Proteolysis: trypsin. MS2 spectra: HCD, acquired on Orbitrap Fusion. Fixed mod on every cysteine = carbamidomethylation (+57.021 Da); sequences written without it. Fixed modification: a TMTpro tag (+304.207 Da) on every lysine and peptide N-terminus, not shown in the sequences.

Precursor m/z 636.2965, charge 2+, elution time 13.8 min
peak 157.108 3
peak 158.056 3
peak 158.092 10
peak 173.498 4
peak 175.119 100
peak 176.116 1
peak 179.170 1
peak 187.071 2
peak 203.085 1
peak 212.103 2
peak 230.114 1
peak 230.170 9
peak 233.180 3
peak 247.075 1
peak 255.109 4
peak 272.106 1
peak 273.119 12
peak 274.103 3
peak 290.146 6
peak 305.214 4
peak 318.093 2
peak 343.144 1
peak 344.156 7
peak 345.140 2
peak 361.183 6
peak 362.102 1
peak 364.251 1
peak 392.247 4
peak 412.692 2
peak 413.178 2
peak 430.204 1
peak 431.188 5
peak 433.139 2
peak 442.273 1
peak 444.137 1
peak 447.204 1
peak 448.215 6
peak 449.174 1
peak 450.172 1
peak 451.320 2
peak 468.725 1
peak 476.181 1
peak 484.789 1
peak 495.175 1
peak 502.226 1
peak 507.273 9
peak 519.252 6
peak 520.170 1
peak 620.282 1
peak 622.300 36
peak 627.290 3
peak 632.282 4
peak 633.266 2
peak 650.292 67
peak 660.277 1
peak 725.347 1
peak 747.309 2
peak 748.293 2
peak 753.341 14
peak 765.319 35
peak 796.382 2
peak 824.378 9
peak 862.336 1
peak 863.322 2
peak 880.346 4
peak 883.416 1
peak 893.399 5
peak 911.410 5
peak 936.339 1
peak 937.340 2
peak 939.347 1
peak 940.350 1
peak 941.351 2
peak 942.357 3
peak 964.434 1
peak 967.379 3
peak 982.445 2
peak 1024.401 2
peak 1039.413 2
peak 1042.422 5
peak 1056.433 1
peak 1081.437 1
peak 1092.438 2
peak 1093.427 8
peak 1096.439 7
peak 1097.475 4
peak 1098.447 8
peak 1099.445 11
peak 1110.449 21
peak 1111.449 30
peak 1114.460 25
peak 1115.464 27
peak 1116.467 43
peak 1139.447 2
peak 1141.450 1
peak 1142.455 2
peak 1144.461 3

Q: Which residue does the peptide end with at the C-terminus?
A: R = arginine.

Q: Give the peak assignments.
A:
175.12 y1 +R
290.15 y2 +D
361.18 y3 +A
448.22 y4 +S
519.25 y5 +A
650.29 y6 +M
765.32 y7 +D
880.35 y8 +D
392.25 b1 +S
507.27 b2 +D
622.30 b3 +D
753.34 b4 +M
824.38 b5 +A
911.41 b6 +S
982.45 b7 +A
1097.48 b8 +D
157.11 y1-H2O
158.09 y1-NH3
273.12 y2-NH3
344.16 y3-NH3
430.20 y4-H2O
431.19 y4-NH3
502.23 y5-NH3
632.28 y6-H2O
633.27 y6-NH3
747.31 y7-H2O
748.29 y7-NH3
862.34 y8-H2O
863.32 y8-NH3
893.40 b6-H2O
964.43 b7-H2O
364.25 a1
725.35 a4
796.38 a5
883.42 a6
627.29 prec-H2O^2+
187.07 internal AD
203.09 internal MA
212.10 internal ASA-H2O
230.11 internal ASA
247.08 internal DM
274.10 internal SAD
345.14 internal ASAD
362.10 internal DDM
433.14 internal DDMA
305.21 intact tag

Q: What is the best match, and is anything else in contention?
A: SDDMASADR, probability 99%